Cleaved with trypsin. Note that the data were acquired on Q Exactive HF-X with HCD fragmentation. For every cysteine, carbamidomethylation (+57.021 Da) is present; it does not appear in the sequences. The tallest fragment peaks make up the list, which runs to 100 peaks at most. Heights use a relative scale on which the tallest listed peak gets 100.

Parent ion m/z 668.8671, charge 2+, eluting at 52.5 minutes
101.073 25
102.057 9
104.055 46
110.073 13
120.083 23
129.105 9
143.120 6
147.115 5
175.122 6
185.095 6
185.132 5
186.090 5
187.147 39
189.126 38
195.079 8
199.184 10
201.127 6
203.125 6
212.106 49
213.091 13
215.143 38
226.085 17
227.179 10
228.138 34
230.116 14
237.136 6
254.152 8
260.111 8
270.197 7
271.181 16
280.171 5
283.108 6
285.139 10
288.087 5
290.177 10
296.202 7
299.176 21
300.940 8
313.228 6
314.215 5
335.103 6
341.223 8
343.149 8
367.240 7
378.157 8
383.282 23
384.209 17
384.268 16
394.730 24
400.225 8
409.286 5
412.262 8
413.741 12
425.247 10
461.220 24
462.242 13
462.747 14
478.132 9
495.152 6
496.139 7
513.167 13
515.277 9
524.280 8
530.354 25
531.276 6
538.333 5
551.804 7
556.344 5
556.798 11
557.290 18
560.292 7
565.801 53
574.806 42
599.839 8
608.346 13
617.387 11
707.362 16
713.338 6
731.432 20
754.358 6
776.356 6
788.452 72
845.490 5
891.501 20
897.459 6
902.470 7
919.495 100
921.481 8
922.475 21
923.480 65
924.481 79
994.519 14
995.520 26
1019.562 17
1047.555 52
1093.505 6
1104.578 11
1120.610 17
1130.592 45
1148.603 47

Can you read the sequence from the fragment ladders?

Charge 2+ and m/z 668.8671 put the neutral mass of the precursor at 1335.720 Da.

b series, N-terminal residue first, counted from a proton (1.007):
b2 270.197: +269.190 = possibly L/I + R (order not shown)
b3 383.282: +113.085 = L/I
b4 530.354: +147.072 = F
b5 617.387: +87.033 = S
b6 731.432: +114.045 = N
b7 788.452: +57.020 = G
b8 919.495: +131.043 = M
b9 1047.555: +128.060 = Q
b10 1148.603: +101.048 = T
Final b -> MH+ less water: 170.11 = possibly A + V, or G + L/I (order not shown)

Result: <gap 269.190>LFSNGMQT<gap 170.11>, incomplete where a mass is shown. L stands for leucine or isoleucine, which have the same mass.

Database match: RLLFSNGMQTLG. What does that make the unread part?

269.190 = RL (calculated 269.185)
170.11 = LG (calculated 170.106)
The whole peptide comes to 1335.697 Da, against 1335.720 measured.

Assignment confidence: very high, 99%
Peak labels:
| m/z | ion |
|---|---|
| 919.495 | b8 |
| 788.452 | b7 |
| 565.801 | b10-H2O++ |
| 1047.555 | b9 |
| 1148.603 | b10 |
| 104.055 | imm(M) |
| 1130.592 | b10-H2O |
| 574.806 | b10++ |
| 189.126 | y2 |
| 530.354 | b4 |
| 101.073 | imm(Q) |
| 394.730 | b7++ |
| 120.083 | imm(F) |
| 383.282 | b3 |
| 731.432 | b6 |
| 891.501 | a8 |
| 1120.610 | a10 |
| 1019.562 | a9 |
| 462.242 | internal LFSN |
| 617.387 | b5 |
| 290.177 | y3 |
| 515.277 | b9-H2O++ |
| 524.280 | b9++ |
| 400.225 | y4-H2O |
| 902.470 | b8-NH3 |
| 270.197 | b2 |